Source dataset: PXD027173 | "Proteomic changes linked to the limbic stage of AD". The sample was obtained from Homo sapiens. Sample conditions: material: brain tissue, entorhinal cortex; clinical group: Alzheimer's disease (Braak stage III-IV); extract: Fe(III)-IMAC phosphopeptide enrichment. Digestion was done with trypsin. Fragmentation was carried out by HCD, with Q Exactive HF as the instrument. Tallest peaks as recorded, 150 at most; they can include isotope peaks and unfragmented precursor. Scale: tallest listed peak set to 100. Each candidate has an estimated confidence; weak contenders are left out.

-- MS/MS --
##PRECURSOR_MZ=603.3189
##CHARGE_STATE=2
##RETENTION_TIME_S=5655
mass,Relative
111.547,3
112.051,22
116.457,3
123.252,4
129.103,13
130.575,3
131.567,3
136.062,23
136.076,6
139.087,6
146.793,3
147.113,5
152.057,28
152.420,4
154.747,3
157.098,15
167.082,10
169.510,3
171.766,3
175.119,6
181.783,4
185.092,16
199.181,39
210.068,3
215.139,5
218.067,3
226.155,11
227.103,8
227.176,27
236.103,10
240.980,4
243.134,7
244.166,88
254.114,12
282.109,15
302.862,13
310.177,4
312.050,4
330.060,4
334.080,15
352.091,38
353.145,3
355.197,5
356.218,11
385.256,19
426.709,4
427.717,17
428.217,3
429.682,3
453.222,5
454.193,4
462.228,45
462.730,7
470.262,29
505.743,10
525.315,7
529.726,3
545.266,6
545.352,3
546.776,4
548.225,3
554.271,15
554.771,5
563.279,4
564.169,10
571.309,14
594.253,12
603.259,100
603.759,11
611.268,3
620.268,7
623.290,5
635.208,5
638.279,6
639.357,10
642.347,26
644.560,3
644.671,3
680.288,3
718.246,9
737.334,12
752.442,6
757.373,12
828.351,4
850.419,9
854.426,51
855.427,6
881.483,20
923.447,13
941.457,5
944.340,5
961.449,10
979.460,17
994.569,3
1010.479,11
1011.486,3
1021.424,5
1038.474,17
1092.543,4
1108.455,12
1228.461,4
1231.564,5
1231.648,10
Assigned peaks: y1 = 175.12, y3 = 385.26, y5 = 623.29, y6 = 737.33, y7 = 850.42, y8 = 979.46, y9 = 1092.54, y9²⁺ = 546.78, b2 = 227.18, b3 = 356.22, y5-H3PO4 = 525.32, y6-H3PO4 = 639.36, y7-H3PO4 = 752.44, y8-H3PO4 = 881.48, y8-H2O = 961.45, y9-H3PO4 = 994.57, a2 = 199.18
Candidate: ILEINGT(+79.97)PIR (99%)
Modifications: phosphorylation on T7
Mass error: +1.3 ppm
Share of listed intensity explained: 18%
Taxon: Homo sapiens
Precursor neutral mass: 1204.623 Da
Residues the ladder does not order: G6-T7, P8-I9